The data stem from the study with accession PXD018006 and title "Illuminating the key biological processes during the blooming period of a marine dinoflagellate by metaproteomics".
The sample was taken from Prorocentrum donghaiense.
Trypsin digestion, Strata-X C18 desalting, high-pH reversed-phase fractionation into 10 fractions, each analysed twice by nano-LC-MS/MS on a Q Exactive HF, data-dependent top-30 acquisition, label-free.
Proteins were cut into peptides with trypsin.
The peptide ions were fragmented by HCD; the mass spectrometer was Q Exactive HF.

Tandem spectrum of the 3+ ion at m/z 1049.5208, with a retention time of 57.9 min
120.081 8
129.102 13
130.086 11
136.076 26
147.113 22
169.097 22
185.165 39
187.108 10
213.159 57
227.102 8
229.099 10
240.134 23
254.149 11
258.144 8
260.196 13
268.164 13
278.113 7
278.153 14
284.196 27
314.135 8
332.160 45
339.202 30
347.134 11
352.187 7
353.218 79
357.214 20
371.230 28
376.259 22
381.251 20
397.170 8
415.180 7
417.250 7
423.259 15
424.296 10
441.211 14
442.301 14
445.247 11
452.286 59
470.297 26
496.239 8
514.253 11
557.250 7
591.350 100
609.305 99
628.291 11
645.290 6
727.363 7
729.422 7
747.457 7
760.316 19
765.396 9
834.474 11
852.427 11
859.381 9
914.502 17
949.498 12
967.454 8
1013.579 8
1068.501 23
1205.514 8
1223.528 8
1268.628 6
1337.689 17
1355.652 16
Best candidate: VIASVPESTVMDVYNSVSSITDSGVPAYMK, fairly confident, 90%
Mods: none
Formula: C137H220N32O48S2
Matched intensity: 63%
Cleavages seen: 13 of 29
Source protein: Peridinin-chlorophyll a-binding protein (PCP, A0A2U8YM09)
Neutral mass: 3145.541 Da
Residues whose order the peaks leave open: V1-I2, P6-V17, S19-I20, G24-V25, P26-Y28
Marked peaks:
y1-H2O 129.10
y1-NH3 130.09
Imm-Y 136.08
y1 147.11
internal-PA 169.10
a2 185.17
internal-SV 187.11
b2 213.16
internal-PE 227.10
internal-ASV-H2O 240.13
internal-GVP 254.15
internal-ASV 258.14
internal-VPA 268.16
internal-YN 278.11
y2 278.15
b3 284.20
internal-PES 314.14
internal-PAY 332.16
b4-H2O 353.22
b4 371.23
internal-PEST 415.18
a5 442.30
b5-H2O 452.29
b5 470.30
internal-PESTV 514.25
y5 609.31
internal-PESTVM 645.29
y7 765.40
y8 852.43
y9 967.45
y10 1068.50
y12 1268.63
y13 1355.65